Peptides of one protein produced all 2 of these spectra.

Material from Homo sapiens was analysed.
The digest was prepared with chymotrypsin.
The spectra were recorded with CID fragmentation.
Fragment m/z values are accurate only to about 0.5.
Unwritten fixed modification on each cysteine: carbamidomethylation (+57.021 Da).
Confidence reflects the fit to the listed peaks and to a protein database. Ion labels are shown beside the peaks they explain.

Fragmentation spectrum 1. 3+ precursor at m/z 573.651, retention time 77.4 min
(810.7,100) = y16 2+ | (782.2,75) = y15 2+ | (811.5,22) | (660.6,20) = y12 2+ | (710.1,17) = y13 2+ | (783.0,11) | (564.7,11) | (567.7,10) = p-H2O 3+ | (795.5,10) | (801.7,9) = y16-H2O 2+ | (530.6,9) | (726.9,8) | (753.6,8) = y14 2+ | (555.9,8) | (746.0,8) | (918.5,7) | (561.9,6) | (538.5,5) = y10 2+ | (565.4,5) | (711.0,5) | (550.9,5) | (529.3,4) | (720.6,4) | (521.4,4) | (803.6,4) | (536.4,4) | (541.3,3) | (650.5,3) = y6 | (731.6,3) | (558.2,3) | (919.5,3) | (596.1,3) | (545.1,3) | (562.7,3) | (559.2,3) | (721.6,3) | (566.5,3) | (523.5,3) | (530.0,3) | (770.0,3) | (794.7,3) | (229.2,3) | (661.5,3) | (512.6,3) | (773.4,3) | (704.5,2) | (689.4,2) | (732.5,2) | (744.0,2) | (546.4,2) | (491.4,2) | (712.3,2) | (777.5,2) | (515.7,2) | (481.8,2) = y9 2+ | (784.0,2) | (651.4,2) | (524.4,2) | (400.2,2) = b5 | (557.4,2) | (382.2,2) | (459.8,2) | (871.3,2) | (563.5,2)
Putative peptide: VGGSVEDLIAKGPVSKY [99%]

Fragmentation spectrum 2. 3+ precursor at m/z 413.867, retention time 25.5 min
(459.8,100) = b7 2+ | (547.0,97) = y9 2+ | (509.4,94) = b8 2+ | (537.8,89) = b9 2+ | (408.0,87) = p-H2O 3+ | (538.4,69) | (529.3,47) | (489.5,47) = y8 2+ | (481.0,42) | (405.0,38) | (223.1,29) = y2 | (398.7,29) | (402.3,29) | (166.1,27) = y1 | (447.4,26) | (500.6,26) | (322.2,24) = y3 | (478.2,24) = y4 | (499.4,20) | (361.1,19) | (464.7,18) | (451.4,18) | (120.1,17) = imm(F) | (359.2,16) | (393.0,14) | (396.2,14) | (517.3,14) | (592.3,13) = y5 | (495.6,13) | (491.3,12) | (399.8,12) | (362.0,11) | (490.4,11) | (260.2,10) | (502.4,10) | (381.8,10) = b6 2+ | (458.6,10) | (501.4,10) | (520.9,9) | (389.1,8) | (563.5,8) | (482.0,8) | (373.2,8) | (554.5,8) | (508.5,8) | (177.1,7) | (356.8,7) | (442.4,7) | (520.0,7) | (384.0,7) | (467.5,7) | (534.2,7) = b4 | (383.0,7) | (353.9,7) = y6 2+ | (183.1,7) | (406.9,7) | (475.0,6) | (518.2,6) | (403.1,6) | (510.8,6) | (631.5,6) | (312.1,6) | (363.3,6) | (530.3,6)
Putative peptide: FDRDNNRVGF [99%]

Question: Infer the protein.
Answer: Cathepsin D (CTSD, P07339).

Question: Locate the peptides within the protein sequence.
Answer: VGGSVEDLIAKGPVSKY (39-55), FDRDNNRVGF (397-406).

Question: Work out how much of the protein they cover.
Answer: 7% (27 of 412 residues).